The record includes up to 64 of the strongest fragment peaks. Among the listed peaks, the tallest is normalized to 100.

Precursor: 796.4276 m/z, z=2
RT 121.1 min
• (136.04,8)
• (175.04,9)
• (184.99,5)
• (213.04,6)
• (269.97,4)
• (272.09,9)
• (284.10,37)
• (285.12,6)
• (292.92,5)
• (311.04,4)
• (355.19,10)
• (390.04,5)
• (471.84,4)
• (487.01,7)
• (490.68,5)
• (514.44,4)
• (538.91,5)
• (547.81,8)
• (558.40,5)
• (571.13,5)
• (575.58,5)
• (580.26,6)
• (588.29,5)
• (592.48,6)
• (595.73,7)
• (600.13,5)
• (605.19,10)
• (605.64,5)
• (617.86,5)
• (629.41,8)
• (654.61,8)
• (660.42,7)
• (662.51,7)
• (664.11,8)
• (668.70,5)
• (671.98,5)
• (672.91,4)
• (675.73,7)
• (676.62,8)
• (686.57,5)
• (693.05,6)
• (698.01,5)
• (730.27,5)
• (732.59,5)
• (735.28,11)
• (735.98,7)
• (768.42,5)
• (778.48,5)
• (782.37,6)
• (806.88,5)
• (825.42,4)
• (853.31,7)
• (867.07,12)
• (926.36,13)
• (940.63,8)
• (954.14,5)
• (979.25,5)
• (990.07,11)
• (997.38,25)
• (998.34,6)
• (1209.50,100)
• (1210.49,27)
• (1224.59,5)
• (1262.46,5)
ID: IGLVPDAGSTYFVPR
How sure: 99%
Calculated monoisotopic mass: 1590.8406 Da
Mass error: +0.0 ppm
Explained intensity: 47%
Bonds covered: 7 of 14
Neutral mass: 1590.841 Da
Matched peaks:
175.04 → y1+
272.09 → y2+
782.37 → y6+
926.36 → y8+
997.38 → y9+
1209.50 → y11+
605.19 → y11++
284.10 → b3+
547.81 → y10-H2O++
355.19 → a4+
136.04 → imm Y
998.34 → y9+ isotope
1210.49 → y11+ isotope

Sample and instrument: Species sampled: Cupriavidus necator H16. Recorded for this sample: strain: H16 (ATCC 17699); material: cell pellet; medium: defined minimal medium DSM 55 modified. Protease used: trypsin. The instrument was Orbitrap Fusion Lumos. Fragments were measured at unit resolution, so match them within 0.5 m/z.